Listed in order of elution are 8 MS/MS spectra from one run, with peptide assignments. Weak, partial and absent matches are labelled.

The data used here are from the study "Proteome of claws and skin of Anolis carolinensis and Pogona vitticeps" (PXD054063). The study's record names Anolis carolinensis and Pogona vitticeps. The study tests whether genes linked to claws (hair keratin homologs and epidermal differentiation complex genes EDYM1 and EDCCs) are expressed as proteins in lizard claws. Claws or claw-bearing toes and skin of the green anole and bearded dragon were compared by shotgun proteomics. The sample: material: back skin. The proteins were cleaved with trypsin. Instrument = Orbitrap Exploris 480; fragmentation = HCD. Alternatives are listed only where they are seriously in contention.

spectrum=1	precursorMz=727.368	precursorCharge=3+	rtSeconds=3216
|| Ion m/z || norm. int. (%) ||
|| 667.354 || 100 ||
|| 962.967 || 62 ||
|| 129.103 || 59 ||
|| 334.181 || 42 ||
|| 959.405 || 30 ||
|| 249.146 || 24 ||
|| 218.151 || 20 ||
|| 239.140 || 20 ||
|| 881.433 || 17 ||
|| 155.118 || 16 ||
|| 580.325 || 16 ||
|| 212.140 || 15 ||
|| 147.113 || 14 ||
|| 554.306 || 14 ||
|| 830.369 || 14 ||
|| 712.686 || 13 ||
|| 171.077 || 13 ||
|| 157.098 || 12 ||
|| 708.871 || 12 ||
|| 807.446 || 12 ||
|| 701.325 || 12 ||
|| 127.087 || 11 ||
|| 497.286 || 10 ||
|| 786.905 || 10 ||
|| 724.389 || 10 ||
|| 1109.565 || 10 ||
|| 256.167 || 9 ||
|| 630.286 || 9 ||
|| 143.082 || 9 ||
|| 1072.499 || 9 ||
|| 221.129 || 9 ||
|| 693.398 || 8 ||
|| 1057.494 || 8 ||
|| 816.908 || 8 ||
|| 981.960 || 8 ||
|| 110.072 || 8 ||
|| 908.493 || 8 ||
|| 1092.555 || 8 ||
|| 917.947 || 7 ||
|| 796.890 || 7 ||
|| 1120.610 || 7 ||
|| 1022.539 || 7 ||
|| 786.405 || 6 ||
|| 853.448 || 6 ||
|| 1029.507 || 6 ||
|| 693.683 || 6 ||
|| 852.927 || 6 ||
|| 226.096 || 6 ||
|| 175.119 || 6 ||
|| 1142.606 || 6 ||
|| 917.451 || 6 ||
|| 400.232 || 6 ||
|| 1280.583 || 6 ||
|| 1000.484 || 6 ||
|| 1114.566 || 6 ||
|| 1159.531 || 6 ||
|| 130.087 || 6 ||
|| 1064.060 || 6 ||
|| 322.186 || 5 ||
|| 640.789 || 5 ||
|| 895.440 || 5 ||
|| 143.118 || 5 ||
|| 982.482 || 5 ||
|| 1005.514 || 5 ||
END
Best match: (+26.02)-TKYETDAIQRTEELEEAK
Chance of being right: 70%
Alternative assignments: none of these (30%)
Assigned peaks: 147.113 is y(1), 218.151 is y(2), 708.871 is y(12)^2, 816.908 is y(14)^2, 881.433 is y(15)^2, 962.967 is y(16)^2, 256.167 is b(2), 852.927 is b(14)^2, 917.451 is b(15)^2, 129.103 is y(1)-18, 130.087 is y(1)-17, 239.140 is b(2)-17, 917.947 is b(15)^2 M+1

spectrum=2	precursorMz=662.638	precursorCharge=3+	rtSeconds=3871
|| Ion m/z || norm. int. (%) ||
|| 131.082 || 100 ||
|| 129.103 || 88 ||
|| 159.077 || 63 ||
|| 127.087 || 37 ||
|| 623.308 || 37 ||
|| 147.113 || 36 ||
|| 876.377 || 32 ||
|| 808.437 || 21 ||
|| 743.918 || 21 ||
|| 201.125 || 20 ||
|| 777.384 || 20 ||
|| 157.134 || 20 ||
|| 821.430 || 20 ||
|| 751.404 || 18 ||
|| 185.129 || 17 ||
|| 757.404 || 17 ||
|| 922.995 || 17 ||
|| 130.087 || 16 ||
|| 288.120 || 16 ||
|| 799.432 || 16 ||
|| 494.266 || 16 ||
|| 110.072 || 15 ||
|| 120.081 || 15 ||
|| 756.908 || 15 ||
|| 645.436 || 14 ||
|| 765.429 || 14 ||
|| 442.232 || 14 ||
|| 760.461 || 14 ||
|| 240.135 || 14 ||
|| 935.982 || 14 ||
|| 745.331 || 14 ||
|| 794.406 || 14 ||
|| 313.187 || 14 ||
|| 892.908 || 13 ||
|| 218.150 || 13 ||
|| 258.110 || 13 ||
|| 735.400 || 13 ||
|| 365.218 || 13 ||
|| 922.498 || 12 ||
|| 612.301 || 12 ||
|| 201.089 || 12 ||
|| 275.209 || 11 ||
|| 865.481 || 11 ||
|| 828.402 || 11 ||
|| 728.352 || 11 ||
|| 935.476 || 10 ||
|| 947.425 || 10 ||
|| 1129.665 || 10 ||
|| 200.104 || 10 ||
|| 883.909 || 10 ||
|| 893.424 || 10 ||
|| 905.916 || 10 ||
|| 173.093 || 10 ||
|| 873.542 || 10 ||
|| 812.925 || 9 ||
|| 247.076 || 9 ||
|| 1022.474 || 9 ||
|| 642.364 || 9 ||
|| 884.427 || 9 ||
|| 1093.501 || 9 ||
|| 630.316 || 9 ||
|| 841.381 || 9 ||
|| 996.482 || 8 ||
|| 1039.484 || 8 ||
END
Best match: SAEAEKEMANMK(+43.01)EEFAK
Chance of being right: 90%
Alternative assignments: none
PTMs: carbamylation on K12 | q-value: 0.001 | Residues whose order the peaks leave open: S1-A2, A4-E7, N10-M11
Assigned peaks: 147.113 is y(1), 218.150 is y(2), 365.218 is y(3), 494.266 is y(4), 623.308 is y(5), 794.406 is y(6), 1039.484 is y(8), 159.077 is b(2), 288.120 is b(3), 745.331 is b(7), 876.377 is b(8), 947.425 is b(9), 129.103 is y(1)-18, 130.087 is y(1)-17, 201.125 is y(2)-17, 777.384 is y(6)-17, 1022.474 is y(8)-17, 1093.501 is y(9)-17, 841.381 is y(14)-17^2, 905.916 is y(15)-17^2, 131.082 is a(2), 173.093 is internal-AE-28, 201.089 is internal-AE, 120.081 is imm(F)

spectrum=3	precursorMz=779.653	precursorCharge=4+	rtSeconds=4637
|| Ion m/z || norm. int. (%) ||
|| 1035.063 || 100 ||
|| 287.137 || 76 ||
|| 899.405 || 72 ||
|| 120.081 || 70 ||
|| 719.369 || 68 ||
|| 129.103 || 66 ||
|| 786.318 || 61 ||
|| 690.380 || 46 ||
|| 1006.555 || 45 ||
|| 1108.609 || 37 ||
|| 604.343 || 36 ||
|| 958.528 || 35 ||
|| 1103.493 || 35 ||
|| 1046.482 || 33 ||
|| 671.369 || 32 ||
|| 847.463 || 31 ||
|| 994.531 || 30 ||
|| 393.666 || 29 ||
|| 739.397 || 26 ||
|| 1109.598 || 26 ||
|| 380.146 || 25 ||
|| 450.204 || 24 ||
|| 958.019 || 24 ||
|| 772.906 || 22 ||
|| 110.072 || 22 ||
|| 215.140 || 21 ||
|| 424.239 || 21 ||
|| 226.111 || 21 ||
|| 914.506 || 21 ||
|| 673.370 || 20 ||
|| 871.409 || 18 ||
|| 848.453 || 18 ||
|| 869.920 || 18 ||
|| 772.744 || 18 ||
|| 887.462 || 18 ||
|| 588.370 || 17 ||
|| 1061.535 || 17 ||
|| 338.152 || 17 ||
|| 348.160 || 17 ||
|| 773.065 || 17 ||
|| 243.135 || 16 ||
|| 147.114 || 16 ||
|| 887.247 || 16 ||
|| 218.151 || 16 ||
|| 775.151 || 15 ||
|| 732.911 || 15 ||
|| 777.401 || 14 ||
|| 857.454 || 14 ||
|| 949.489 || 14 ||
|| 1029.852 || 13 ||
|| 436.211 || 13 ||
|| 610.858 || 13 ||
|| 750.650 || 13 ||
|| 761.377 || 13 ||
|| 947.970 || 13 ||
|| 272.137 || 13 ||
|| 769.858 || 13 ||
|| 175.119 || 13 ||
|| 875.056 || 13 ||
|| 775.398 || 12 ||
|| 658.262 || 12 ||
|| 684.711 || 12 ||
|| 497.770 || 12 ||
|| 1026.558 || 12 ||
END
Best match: DRPEC(+57.02)QLFGPSGGHLKDLLFKDSATGLR isolated at M+1
Chance of being right: 99%
Alternative assignments: none
PTMs: carbamidomethylation on C5 | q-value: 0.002 | Residues whose order the peaks leave open: D1-R2, P3-C5, G12-H14, L15-D17, S23-L27
Assigned peaks: 175.119 is y(1), 604.343 is y(6), 719.369 is y(7), 847.463 is y(8), 424.239 is y(8)^2, 994.531 is y(9), 497.770 is y(9)^2, 610.858 is y(11)^2, 914.506 is y(17)^2, 958.019 is y(18)^2, 1006.555 is y(19)^2, 671.369 is y(19)^3, 1035.063 is y(20)^2, 690.380 is y(20)^3, 1108.609 is y(21)^2, 739.397 is y(21)^3, 272.137 is b(2), 658.262 is b(5), 786.318 is b(6), 393.666 is b(6)^2, 899.405 is b(7), 450.204 is b(7)^2, 1046.482 is b(8), 1103.493 is b(9), 769.858 is b(14)^2, 1026.558 is y(20)-17^2, 871.409 is a(7), 775.151 is precursor-17^4, 110.072 is imm(H), 120.081 is imm(F), 775.398 is precursor-17^4 M+1, 958.528 is y(18)^2 M+1

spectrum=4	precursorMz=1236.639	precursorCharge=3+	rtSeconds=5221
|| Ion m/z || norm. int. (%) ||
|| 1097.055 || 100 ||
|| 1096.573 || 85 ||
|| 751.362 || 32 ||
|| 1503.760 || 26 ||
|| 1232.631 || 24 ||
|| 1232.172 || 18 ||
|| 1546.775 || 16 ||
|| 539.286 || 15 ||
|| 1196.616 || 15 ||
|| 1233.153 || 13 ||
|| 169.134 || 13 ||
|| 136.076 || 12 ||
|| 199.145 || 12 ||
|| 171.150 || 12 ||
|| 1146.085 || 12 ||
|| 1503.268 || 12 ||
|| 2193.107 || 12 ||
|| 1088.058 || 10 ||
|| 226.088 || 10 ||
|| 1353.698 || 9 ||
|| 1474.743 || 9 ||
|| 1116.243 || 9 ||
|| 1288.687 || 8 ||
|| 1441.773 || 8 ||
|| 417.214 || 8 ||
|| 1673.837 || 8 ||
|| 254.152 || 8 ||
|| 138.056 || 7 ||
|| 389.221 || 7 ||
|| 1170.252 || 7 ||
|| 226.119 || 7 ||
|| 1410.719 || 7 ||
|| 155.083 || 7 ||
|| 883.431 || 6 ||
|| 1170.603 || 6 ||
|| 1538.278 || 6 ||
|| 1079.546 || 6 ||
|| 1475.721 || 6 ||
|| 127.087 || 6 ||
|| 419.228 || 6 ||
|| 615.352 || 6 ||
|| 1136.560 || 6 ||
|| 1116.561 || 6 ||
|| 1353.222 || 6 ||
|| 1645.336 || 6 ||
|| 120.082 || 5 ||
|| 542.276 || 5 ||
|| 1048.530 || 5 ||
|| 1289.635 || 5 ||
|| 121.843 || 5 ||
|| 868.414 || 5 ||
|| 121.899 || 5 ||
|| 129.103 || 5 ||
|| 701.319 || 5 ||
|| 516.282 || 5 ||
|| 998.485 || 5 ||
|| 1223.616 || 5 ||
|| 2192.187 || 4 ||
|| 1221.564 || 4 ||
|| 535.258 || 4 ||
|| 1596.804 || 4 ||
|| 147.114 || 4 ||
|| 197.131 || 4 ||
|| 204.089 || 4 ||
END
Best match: VVYGPVSGGADELATVPGNTNYAVLRNLQPDTQYK isolated at M+1
Chance of being right: 60%
Alternative assignments: VVYGPVSGGADELATVPGNTNYAVLRN(+0.98)LQPDTQYK (10%); VVYGPVSGGADELATVPGNTN(+0.98)YAVLRNLQPDTQYK (10%); VVYGPVSGGADELATVPGN(+0.98)TNYAVLRNLQPDTQYK (5%); none of these (15%)
Either deamidation, or the instrument picked a heavier isotope.
Assigned peaks under the best match: 147.114 is y(1), 539.286 is y(4), 751.362 is y(6), 1096.573 is y(19)^2, 1146.085 is y(20)^2, 1196.616 is y(21)^2, 1288.687 is y(23)^2, 1353.222 is y(24)^2, 1410.719 is y(25)^2, 1474.743 is y(27)^2, 1503.268 is y(28)^2, 1546.775 is y(29)^2, 1170.252 is y(33)^3, 199.145 is b(2), 419.228 is b(4), 516.282 is b(5), 615.352 is b(6), 129.103 is y(1)-18, 1088.058 is y(19)-17^2, 1223.616 is y(22)-17^2, 1538.278 is y(29)-17^2, 171.150 is a(2), 127.087 is internal-GP-28, 155.083 is internal-GP, 169.134 is internal-PV-28, 197.131 is internal-PV, 226.119 is internal-QP, 254.152 is internal-GPV, 417.214 is internal-VYGP, 136.076 is imm(Y), 1503.760 is y(28)^2 M+1

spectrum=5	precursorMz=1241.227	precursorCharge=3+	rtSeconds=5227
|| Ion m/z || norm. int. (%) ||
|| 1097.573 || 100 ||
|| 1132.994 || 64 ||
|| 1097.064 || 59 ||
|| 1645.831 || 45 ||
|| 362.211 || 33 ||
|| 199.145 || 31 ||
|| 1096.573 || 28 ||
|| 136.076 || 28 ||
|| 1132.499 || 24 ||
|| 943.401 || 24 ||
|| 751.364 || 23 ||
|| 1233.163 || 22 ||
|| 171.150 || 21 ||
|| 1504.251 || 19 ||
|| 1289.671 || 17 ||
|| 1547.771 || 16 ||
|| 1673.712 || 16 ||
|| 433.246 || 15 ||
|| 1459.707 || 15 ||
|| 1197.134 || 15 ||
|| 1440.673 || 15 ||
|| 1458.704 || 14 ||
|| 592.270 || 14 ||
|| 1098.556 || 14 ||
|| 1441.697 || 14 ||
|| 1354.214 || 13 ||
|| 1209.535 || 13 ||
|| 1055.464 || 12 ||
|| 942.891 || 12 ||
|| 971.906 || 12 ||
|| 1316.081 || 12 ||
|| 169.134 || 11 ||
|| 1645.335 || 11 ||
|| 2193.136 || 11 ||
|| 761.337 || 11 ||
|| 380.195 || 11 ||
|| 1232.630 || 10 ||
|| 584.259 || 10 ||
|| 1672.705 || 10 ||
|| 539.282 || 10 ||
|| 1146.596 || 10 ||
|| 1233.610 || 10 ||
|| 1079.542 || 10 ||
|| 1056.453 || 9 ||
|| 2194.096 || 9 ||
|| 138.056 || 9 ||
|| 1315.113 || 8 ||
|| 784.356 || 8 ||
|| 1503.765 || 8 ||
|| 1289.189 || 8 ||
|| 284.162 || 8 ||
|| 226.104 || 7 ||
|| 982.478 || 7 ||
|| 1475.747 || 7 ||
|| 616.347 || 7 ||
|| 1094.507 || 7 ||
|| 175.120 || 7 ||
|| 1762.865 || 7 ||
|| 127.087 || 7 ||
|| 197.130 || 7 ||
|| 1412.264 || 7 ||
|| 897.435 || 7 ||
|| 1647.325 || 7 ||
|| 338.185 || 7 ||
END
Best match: GSQGSQGPSGPPGPPGLPGPAGPN(+0.98)GGGYEIGYDMEYYR
Chance of being right: 55%
Alternative assignments: none of these (45%)
Assigned peaks: 175.120 is y(1), 338.185 is y(2), 761.337 is y(5), 1209.535 is y(9), 1672.705 is y(14), 942.891 is y(16)^2, 1055.464 is y(19)^2, 1132.499 is y(21)^2, 1094.507 is b(13), 1458.704 is b(17), 1440.673 is b(17)-18, 1441.697 is b(17)-17, 1762.865 is b(21)-18, 136.076 is imm(Y), 943.401 is y(16)^2 M+1, 1459.707 is b(17) M+1, 1673.712 is y(14) M+1

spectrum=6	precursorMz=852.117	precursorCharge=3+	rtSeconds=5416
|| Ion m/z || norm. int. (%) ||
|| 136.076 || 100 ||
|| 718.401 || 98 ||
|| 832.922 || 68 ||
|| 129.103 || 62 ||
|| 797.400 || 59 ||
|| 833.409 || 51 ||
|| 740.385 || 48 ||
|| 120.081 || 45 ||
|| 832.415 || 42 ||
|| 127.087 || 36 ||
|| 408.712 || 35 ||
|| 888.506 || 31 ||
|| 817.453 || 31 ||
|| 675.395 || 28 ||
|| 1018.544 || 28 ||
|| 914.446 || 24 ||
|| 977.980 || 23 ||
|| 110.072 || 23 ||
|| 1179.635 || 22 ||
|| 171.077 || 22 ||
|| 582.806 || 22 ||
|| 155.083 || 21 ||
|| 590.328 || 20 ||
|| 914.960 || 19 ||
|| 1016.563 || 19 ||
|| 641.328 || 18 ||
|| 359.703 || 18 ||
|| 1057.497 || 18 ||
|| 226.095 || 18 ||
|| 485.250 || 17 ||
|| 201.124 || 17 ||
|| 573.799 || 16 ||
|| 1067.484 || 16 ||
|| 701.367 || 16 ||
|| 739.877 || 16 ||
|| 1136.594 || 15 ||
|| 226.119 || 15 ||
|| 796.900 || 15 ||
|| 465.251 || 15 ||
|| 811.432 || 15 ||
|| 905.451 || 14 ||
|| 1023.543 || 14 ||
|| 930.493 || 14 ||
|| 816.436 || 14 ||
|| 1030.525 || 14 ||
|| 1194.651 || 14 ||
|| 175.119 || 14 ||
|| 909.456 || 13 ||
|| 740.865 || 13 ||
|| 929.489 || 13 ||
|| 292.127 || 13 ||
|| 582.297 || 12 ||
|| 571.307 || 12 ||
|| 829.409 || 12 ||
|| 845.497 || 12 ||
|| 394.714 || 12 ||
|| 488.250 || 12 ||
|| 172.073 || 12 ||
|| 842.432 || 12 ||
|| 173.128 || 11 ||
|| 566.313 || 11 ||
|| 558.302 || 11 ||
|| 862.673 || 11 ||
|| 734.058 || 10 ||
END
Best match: LSTLDEVISTSTQYQAVPK(+43.01)FQR
Chance of being right: 35%
Alternative assignments: none of these (65%)
Assigned peaks: 175.119 is y(1), 718.401 is y(5), 359.703 is y(5)^2, 888.506 is y(7), 1016.563 is y(8), 1179.635 is y(9), 590.328 is y(9)^2, 842.432 is y(14)^2, 201.124 is b(2), 701.367 is y(5)-17, 739.877 is y(12)-17^2, 833.409 is y(14)-18^2, 740.385 is b(7)-18, 173.128 is a(2), 120.081 is imm(F), 136.076 is imm(Y)

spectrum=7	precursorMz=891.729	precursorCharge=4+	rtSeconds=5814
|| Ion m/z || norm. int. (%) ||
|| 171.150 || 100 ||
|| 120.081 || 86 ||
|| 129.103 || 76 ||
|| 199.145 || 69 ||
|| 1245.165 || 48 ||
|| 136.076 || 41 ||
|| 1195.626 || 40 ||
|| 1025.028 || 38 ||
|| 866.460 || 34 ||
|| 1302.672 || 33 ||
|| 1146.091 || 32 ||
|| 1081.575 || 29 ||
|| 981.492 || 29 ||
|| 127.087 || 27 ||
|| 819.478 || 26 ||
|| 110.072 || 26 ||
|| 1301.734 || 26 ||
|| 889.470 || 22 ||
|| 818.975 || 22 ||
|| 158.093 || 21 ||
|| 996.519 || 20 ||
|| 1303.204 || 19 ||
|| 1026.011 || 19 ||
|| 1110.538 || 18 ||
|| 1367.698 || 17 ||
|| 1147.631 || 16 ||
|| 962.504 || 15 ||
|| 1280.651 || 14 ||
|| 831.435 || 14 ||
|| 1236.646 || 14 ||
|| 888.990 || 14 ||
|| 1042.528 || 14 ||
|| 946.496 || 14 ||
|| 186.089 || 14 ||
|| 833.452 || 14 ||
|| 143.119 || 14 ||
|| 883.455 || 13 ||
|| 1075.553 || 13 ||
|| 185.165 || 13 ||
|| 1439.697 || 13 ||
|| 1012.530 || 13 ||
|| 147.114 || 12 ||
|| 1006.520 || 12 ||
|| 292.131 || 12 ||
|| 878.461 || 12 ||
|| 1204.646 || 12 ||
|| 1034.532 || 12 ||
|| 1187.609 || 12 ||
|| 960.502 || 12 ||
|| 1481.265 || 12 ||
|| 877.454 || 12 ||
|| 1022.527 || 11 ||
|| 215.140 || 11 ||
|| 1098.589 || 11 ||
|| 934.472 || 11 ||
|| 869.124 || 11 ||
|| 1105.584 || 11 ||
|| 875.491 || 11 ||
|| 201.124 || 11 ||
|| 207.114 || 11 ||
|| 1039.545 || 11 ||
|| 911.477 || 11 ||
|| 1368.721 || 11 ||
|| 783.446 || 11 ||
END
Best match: VVFSGLNNMIVVELGTNPLKSAGIEN(+0.98)GAFQGMKK
Chance of being right: 90%
Alternative assignments: none
PTMs: deamidation on N26 | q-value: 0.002 | Residues whose order the peaks leave open: F3-L6, M9-I10, T16-A22, G23-I24, G27-K33
Assigned peaks: 147.114 is y(1), 866.460 is y(8), 981.492 is y(9), 1110.538 is y(10), 1280.651 is y(12), 996.519 is y(19)^2, 1025.028 is y(20)^2, 1081.575 is y(21)^2, 1146.091 is y(22)^2, 1195.626 is y(23)^2, 1245.165 is y(24)^2, 1481.265 is y(28)^2, 199.145 is b(2), 831.435 is b(8), 1075.553 is b(10), 129.103 is y(1)-18, 1236.646 is y(24)-17^2, 1098.589 is b(21)-17^2, 171.150 is a(2), 158.093 is internal-QG-28, 186.089 is internal-QG, 292.131 is internal-FSG, 120.081 is imm(F)

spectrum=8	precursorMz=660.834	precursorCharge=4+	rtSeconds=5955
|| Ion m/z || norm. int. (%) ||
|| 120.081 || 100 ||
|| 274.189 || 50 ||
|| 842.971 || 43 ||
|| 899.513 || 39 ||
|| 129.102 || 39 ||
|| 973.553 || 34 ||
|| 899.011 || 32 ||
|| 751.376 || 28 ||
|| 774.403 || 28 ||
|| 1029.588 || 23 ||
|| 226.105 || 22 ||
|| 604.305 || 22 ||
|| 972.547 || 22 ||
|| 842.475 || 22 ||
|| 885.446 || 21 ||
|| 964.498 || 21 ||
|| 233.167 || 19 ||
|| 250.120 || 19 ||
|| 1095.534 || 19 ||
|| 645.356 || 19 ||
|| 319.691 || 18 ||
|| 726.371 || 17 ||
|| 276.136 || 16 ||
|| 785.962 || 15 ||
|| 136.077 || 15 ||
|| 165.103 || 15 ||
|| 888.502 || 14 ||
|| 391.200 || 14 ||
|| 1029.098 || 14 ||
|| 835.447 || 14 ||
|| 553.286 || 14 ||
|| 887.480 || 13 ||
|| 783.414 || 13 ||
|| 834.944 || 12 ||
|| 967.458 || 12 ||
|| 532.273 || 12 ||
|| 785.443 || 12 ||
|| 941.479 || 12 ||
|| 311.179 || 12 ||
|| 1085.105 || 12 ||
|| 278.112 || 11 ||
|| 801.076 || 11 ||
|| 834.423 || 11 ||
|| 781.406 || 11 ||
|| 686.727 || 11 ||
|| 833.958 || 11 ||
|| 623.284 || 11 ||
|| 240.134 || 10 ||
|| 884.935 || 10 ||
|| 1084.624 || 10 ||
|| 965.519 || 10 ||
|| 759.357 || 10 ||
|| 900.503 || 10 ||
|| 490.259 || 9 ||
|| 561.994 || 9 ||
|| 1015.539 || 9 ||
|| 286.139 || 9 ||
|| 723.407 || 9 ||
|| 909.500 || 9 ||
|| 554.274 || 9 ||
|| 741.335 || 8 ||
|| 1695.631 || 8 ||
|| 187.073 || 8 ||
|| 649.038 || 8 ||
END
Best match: VGEATETALTCLVEKMNVFNTDVR
Chance of being right: 90%
Alternative assignments: none
PTMs: none | Residues whose order the peaks leave open: V1-E3, A4-A8, C11-L12, V13-K15, N17-V18, T21-D22, V23-R24
Assigned peaks: 274.189 is y(2), 490.259 is y(4), 604.305 is y(5), 751.376 is y(6), 964.498 is y(8), 1095.534 is y(9), 726.371 is y(12)^2, 834.423 is y(14)^2, 884.935 is y(15)^2, 941.479 is y(16)^2, 286.139 is b(3), 759.357 is b(8), 774.403 is y(13)-17^2, 741.335 is b(8)-18, 129.102 is a(2), 120.081 is imm(F)